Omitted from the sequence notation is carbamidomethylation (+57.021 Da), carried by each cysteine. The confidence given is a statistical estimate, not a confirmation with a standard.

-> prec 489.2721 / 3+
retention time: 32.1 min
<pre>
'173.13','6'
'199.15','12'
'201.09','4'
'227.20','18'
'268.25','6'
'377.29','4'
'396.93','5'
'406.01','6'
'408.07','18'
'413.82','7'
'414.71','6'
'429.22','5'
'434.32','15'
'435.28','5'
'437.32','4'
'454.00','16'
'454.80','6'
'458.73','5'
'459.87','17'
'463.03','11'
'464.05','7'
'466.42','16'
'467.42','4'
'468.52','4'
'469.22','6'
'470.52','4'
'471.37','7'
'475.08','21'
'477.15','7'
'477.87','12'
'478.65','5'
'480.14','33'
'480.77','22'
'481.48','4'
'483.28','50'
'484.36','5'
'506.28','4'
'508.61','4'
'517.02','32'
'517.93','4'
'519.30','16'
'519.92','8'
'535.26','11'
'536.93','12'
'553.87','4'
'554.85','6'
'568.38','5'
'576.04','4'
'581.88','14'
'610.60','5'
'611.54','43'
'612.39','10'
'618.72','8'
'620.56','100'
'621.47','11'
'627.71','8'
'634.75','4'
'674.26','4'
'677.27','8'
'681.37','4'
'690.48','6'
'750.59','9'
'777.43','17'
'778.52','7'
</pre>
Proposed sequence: VLNSLFSGITGTTR
Assignment confidence: 98%
Modified residues: none | Intensity explained: 18% | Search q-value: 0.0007 | Taxon: Eubacterium limosum | Observed mass: 1464.794 Da | Order taken from the database: V1-F6, S7-I9, T12-R14
Fragment ions:
<pre>
'173.13','6' [?]
'199.15','12' [?]
'201.09','4' [?]
'227.20','18' [?]
'268.25','6' [?]
'377.29','4' [y3]
'396.93','5' [?]
'406.01','6' [?]
'408.07','18' [?]
'413.82','7' [?]
'414.71','6' [?]
'429.22','5' [?]
'434.32','15' [y4]
'435.28','5' [y4 M+1]
'437.32','4' [?]
'454.00','16' [?]
'454.80','6' [?]
'458.73','5' [?]
'459.87','17' [?]
'463.03','11' [?]
'464.05','7' [?]
'466.42','16' [b9²⁺]
'467.42','4' [?]
'468.52','4' [?]
'469.22','6' [?]
'470.52','4' [?]
'471.37','7' [?]
'475.08','21' [?]
'477.15','7' [?]
'477.87','12' [?]
'478.65','5' [?]
'480.14','33' [?]
'480.77','22' [?]
'481.48','4' [?]
'483.28','50' [precursor-H2O³⁺]
'484.36','5' [?]
'506.28','4' [?]
'508.61','4' [?]
'517.02','32' [b10²⁺]
'517.93','4' [?]
'519.30','16' [?]
'519.92','8' [?]
'535.26','11' [y5]
'536.93','12' [?]
'553.87','4' [?]
'554.85','6' [?]
'568.38','5' [?]
'576.04','4' [?]
'581.88','14' [?]
'610.60','5' [?]
'611.54','43' [?]
'612.39','10' [?]
'618.72','8' [?]
'620.56','100' [?]
'621.47','11' [?]
'627.71','8' [?]
'634.75','4' [?]
'674.26','4' [b6]
'677.27','8' [?]
'681.37','4' [?]
'690.48','6' [?]
'750.59','9' [?]
'777.43','17' [?]
'778.52','7' [?]
</pre>

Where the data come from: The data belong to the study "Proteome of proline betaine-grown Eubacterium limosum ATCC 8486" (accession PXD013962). Sample: Eubacterium limosum. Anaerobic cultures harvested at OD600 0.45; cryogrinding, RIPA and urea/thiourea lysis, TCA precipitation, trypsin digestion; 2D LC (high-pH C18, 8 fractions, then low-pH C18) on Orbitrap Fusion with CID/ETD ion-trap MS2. The sample: strain: ATCC 8486; material: cells; medium: defined medium with 50 mM proline betaine; treatment: growth substrate proline betaine. For digestion, trypsin was used. Tandem mass spectra were obtained on Orbitrap Fusion. Fragment m/z values are accurate only to about 0.5.